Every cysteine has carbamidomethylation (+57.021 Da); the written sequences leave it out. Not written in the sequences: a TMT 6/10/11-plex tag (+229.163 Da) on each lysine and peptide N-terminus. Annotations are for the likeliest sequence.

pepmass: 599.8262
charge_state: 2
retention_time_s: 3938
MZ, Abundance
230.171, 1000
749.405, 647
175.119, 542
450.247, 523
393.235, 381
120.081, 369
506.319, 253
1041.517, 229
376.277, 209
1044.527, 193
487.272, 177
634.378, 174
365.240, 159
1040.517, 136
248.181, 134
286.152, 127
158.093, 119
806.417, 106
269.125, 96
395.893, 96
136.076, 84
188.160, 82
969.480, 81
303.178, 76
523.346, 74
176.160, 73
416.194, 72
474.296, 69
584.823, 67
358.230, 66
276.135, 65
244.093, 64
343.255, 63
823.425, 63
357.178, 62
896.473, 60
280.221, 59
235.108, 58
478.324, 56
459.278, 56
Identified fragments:
120.081  immonium F
136.076  immonium Y
158.093  y1-NH3
175.119  y1
230.171  whole tag
244.093  int(QD)
276.135  int(FQ)
286.152  y2-NH3
303.178  y2
357.178  int(IQD)
365.240  a1
393.235  b1
450.247  y3
478.324  a2
506.319  b2
634.378  b3
749.405  b4
806.417  y6
896.473  b5
Assignment: YIQDFQR
ID confidence: near certain
Modified residues: only the fixed ones; Monoisotopic mass: 1197.6345 Da; Precursor mass error: +2.8 ppm; Intensity explained: 69%; Observed mass: 1197.638 Da

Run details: Sample from Mus musculus. Sample details: material: spinal cord, Triton X-100 insoluble fraction; extract: 0.5% Triton X-100 insoluble fraction. The digest was prepared with trypsin. Instrument: Orbitrap Fusion Lumos.